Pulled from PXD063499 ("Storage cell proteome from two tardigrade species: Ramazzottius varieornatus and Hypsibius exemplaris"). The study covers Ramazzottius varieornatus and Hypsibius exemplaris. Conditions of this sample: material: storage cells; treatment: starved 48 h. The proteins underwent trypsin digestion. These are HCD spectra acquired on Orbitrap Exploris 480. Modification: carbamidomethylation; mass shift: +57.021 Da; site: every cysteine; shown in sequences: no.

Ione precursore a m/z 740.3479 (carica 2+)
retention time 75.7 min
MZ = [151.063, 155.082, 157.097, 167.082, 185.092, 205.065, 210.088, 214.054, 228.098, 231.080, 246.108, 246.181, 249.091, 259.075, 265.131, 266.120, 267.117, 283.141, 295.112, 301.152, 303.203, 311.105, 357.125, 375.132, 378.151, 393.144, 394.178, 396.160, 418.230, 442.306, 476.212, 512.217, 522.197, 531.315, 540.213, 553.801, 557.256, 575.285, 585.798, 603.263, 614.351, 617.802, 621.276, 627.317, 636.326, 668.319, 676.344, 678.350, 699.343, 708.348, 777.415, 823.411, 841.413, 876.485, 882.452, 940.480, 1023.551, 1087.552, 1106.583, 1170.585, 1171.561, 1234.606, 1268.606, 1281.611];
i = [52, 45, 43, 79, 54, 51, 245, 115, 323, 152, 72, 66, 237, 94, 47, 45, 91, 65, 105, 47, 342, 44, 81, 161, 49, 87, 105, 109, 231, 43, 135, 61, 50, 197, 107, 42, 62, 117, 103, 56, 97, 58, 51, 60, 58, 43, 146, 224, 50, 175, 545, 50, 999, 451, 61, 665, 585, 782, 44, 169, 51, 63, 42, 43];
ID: GSTM[+15.9949]FVYM[+15.9949]IDGVK (0.99)
Bonds covered: 10 of 12
Protein: Uncharacterized protein (RvY_18491, A0A1D1W5Z1)
Fragment annotation:
| m/z | ion |
|---|---|
| 841.413 | y7 |
| 1087.552 | y9 |
| 940.480 | y8 |
| 1023.551 | y9-CH4SO |
| 777.415 | y7-CH4SO |
| 876.485 | y8-CH4SO |
| 303.203 | y3 |
| 228.098 | b3-H2O |
| 249.091 | int TM[+15.9949] |
| 418.230 | y4 |
| 678.350 | y6 |
| 531.315 | y5 |
| 708.348 | precursor-CH4SO++ |
| 1170.585 | y10-CH4SO |
| 375.132 | b4-H2O |
| 231.080 | int TM[+15.9949]-H2O |
| 476.212 | b5-CH4SO |
| 575.285 | b6-CH4SO |
| 396.160 | int TM[+15.9949]F |
| 540.213 | b5 |
| 394.178 | int M[+15.9949]FV |
| 295.112 | int M[+15.9949]F |
| 585.798 | y10-CH4SO++ |
| 614.351 | y6-CH4SO |
| 267.117 | int M[+15.9949]F-CO |
| 393.144 | b4 |
| 246.108 | b3 |
| 246.181 | y2 |
| 512.217 | a5 |
| 617.802 | y10++ |
| 621.276 | b6-H2O |
| 823.411 | y7-H2O |
| 522.197 | b5-H2O |
| 378.151 | int TM[+15.9949]F-H2O |
| 311.105 | int YM[+15.9949] |
| 668.319 | y11++ |
| 157.097 | int GV |